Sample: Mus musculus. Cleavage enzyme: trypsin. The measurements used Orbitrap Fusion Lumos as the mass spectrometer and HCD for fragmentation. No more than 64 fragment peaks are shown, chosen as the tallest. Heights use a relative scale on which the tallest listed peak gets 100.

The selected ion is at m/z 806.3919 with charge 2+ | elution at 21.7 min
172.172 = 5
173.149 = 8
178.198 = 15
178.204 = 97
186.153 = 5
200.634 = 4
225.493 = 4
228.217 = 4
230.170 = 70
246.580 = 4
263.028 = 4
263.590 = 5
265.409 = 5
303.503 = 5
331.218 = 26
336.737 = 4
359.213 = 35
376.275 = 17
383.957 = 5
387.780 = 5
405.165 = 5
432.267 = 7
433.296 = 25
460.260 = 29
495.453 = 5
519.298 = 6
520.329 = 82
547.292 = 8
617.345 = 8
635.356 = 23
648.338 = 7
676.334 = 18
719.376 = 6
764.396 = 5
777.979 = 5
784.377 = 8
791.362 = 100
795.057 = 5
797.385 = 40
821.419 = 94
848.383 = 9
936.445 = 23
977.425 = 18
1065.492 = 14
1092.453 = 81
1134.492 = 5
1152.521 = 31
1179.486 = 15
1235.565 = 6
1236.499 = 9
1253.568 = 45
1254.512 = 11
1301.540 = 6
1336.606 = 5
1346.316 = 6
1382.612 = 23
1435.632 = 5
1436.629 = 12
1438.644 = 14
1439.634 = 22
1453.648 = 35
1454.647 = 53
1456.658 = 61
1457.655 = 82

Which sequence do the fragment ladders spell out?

Precursor m/z 806.3919 at 2+ works out to 1610.769 Da neutral mass.

y series, C-terminal end first, starting from the mass of water plus a proton (19.018):
y1 376.275: +357.257 = K(+229.16)
y2 433.296: +57.021 = G
y3 520.329: +87.033 = S
y4 635.356: +115.027 = D
y5 764.396: +129.040 = E
y6 821.419: +57.023 = G
y7 936.445: +115.026 = D
y8 1065.492: +129.047 = E
y9 1152.521: +87.029 = S
y10 1253.568: +101.047 = T
Gap from the last y ion to MH+: 358.21 = E with the terminal +229.16

The b ions, taken from the N-terminus, build up from a proton (1.007):
b1 359.213: +358.206 = E with the terminal +229.16
b2 460.260: +101.047 = T
b3 547.292: +87.032 = S
b4 676.334: +129.042 = E
b5 791.362: +115.028 = D
b6 848.383: +57.021 = G
b7 977.425: +129.042 = E
b8 1092.453: +115.028 = D
b9 1179.486: +87.033 = S
b10 1236.499: +57.013 = G
Remainder from the last b ion to MH+ minus water: 357.27 = K(+229.16)

The peptide in the match is (tmt)-ETSEDGEDSGK(tmt), at 1610.768 Da by calculation.

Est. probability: 99%
Matched peaks: 230.17 tag ion, 331.22 a1, 359.21 b1, 376.28 y1, 432.27 a2, 433.30 y2, 460.26 b2, 519.30 a3, 520.33 y3, 547.29 b3, 617.35 y4-H2O, 635.36 y4, 648.34 a4, 676.33 b4, 764.40 y5, 791.36 b5, 797.39 prec-H2O++, 821.42 y6, 848.38 b6, 936.45 y7, 977.43 b7, 1065.49 y8, 1092.45 b8, 1152.52 y9, 1179.49 b9, 1235.57 y10-H2O, 1236.50 b10, 1253.57 y10